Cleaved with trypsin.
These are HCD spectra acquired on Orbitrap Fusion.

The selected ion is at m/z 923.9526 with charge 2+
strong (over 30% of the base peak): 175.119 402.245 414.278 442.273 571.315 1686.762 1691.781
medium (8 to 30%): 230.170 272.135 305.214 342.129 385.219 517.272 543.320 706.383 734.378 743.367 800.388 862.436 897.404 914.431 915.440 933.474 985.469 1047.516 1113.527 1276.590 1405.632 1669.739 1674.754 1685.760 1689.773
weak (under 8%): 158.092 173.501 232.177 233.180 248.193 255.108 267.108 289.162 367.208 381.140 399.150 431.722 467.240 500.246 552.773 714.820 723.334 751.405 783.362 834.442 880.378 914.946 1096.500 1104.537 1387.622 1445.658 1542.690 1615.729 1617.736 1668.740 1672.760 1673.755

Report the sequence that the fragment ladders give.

Precursor neutral mass is 1845.891 Da (m/z 923.9526, charge state 2+).

y series, read from the C-terminus, starting from water plus a proton (19.018):
y1 175.119: +156.101 = R
y2 289.162: +114.043 = N
y3 402.245: +113.083 = L/I
y4 517.272: +115.027 = D
y6 743.367: +226.095 = a gap consistent with E + P
y7 800.388: +57.021 = G
y8 914.431: +114.043 = N
y9 985.469: +71.038 = A
y10 1113.527: +128.058 = Q
y11 1276.590: +163.063 = Y
y12 1405.632: +129.042 = E
From the end of the y ladder to the whole peptide (MH+): 441.27 = H with the terminal +304.21

b ions, from the N-terminus, starting at a proton (1.007):
b1 442.273: +441.266 = H with the terminal +304.21
b2 571.315: +129.042 = E
b3 734.378: +163.063 = Y
b4 862.436: +128.058 = Q
b5 933.474: +71.038 = A
b6 1047.516: +114.042 = N
b7 1104.537: +57.021 = G
b ion 1445.658: +341.121 = residues left unassigned
Delta (MH+ - H2O - last b): 383.23 = residues left unassigned

Together the steps give (tmtpro)-HEYQANG[gap 226.095]DLNR, with each open stretch written as its mass. L is written for L/I.

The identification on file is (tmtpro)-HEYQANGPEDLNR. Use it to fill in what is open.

The gap of 226.095 is PE, calculated 226.095.
Its calculated mass is 1845.893 Da, and the precursor gives 1845.891.

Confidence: 99%
Identified fragments:
mz,ion
175.119,y1
289.162,y2
402.245,y3
517.272,y4
743.367,y6
800.388,y7
914.431,y8
985.469,y9
1113.527,y10
1276.590,y11
1405.632,y12
442.273,b1
571.315,b2
734.378,b3
862.436,b4
933.474,b5
1047.516,b6
1104.537,b7
552.773,b7^2
1445.658,b10
723.334,b10^2
158.092,y1-NH3
272.135,y2-NH3
385.219,y3-NH3
500.246,y4-NH3
783.362,y7-NH3
897.404,y8-NH3
1096.500,y10-NH3
1387.622,y12-H2O
714.820,b10-NH3^2
414.278,a1
543.320,a2
706.383,a3
834.442,a4
914.946,prec-H2O^2
915.440,prec-NH3^2
342.129,internal PED
399.150,internal GPED
305.214,intact tag